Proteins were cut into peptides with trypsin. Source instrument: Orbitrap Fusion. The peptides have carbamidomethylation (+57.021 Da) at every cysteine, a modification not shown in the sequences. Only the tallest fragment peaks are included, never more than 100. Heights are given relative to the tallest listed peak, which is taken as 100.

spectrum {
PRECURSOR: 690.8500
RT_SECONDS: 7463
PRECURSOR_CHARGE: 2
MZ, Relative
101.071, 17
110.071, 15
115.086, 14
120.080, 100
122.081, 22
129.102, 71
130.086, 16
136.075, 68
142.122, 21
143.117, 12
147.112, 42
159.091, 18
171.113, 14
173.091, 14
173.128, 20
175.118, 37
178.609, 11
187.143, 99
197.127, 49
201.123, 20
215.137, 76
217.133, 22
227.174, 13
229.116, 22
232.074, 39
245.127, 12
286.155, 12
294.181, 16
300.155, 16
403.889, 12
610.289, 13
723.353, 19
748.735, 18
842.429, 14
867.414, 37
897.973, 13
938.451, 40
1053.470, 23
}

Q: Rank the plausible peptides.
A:
  ITIDAGSLSDNFK: 99%

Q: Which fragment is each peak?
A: 120.080: imm. F, 129.102: y1-H2O, 130.086: y1-NH3, 147.112: y1, 173.128: internal SL-CO, 187.143: a2, 197.127: b2-H2O, 201.123: internal SL, 215.137: b2, 229.116: internal ID, 294.181: y2, 300.155: internal IDA, 610.289: y5, 723.353: y6, 867.414: y8, 938.451: y9, 1053.470: y10

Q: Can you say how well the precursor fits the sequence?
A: Using the theoretical m/z of 690.8539, one obtains an error of -5.7 ppm.

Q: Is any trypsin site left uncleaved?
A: Missed cleavages: none.

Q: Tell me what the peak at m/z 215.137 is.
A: Peak m/z 215.137 -> b2: the first 2 residues (IT), charge 1+.

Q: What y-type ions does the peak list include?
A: y1, y2, y5, y6, y8, y9 and y10.